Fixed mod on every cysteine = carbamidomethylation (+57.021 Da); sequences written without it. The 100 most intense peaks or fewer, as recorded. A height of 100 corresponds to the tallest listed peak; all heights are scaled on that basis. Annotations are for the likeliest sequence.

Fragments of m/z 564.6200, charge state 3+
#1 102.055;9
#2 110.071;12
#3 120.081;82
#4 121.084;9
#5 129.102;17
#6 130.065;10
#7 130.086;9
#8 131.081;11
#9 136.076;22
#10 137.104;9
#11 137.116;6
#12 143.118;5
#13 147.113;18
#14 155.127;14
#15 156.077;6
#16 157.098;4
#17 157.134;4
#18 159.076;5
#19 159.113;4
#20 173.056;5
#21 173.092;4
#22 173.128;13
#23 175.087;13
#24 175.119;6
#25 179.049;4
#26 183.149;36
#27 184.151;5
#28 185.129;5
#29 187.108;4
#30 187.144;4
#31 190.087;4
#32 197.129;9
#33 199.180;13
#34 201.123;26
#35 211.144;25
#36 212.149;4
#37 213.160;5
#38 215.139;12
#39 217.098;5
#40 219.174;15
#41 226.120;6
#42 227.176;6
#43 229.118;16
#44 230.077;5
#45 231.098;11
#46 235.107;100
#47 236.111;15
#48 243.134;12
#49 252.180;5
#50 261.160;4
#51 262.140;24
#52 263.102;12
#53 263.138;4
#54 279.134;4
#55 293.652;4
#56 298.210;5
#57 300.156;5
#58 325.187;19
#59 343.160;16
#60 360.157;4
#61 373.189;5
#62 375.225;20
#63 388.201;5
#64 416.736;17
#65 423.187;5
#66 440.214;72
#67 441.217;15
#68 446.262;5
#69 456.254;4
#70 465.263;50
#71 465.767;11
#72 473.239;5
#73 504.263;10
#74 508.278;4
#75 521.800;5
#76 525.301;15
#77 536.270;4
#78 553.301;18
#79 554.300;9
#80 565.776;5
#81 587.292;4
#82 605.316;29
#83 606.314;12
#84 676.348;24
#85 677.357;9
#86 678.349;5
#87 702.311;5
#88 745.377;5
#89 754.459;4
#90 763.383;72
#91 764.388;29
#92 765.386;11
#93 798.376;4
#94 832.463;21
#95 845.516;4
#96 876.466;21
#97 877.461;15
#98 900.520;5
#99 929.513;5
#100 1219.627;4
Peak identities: immonium E at 102.055; immonium F at 120.081; immonium F isotope at 121.084; y1-H2O at 129.102; y1-NH3 at 130.086; y1 at 147.113; a2 at 235.107; a2 isotope at 236.111; y2 at 262.140; b2 at 263.102; PLN internal at 325.187; LND internal at 343.160; b3 at 360.157; y7-H2O++ at 373.189; y3 at 375.225; PLND internal at 440.214; PLND internal isotope at 441.217; b4 at 473.239; y4 at 504.263; PLNDL internal at 553.301; PLNDL internal isotope at 554.300; y5 at 605.316; y5 isotope at 606.314; y6 at 676.348; y6 isotope at 677.357; b6 at 702.311; y7-H2O at 745.377; y7 at 763.383; y7 isotope at 764.388; y7 2nd isotope at 765.386; b7-NH3 at 798.376; y8 at 876.466
Candidate: DFPLNDLLSATELDK via the M+1 peak
Chance of being right: 0.55
Lower-ranked matches: DFPLN[+0.9840]DLLSATELDK - 0.35
Protein match: Cytoplasmic dynein 1 heavy chain 1 (DYNC1H1, Q14204)
Location: 338-352
Protein's organism: Homo sapiens
Precursor neutral mass: 1690.838 Da (M+1 peak)

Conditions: Source organism: Homo sapiens. Protein digestion was performed with trypsin. The method of fragmentation was HCD.